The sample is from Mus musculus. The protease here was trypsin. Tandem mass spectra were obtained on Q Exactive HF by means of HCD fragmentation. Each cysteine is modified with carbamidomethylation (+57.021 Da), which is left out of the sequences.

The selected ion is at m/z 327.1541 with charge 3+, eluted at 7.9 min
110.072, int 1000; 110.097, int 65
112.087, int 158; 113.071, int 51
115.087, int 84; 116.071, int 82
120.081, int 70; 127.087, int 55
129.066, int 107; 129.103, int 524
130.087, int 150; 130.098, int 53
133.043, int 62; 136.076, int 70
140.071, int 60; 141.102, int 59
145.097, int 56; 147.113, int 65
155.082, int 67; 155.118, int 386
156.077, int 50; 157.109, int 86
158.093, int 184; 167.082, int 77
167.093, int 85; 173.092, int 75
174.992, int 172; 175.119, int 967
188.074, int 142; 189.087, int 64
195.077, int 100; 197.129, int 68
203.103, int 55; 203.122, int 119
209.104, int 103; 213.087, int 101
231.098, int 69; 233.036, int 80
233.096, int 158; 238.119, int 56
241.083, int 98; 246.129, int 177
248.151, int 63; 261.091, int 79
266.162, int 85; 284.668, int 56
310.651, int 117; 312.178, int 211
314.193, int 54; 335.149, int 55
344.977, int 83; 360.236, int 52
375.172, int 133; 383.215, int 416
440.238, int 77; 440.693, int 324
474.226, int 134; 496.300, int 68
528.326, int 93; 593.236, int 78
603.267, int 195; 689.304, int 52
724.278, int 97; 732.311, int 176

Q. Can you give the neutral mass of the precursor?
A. Using (m/z − 1.00728) × 3, the mass is 978.440 Da.

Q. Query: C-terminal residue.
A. R (arginine).

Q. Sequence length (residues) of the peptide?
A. The peptide is 7 residues long.

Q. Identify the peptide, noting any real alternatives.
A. VMEECRR (confident, 99%)

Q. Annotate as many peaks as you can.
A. y1 = 175.119; y3++ = 246.129; y4++ = 310.651; y5++ = 375.172; y6++ = 440.693; y1-H2O = 157.109; y1-NH3 = 158.093; y2-NH3 = 314.193; y3-NH3 = 474.226; y4-NH3 = 603.267; y5-NH3 = 732.311; a2 = 203.122; immonium R-NH3 = 112.087; immonium C(cam) = 133.043

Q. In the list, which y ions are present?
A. y1, y3, y4, y5 and y6.

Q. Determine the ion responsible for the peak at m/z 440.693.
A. The ion observed at m/z 440.693 is y6++. It represents the last 6 residues (MEECRR), charge 2+.

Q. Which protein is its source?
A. Vesicle-associated membrane protein-associated protein B (Vapb, Q9QY76), residues 169 to 175.

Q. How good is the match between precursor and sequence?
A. Theoretical m/z = 327.1531, thus error = +3.0 ppm.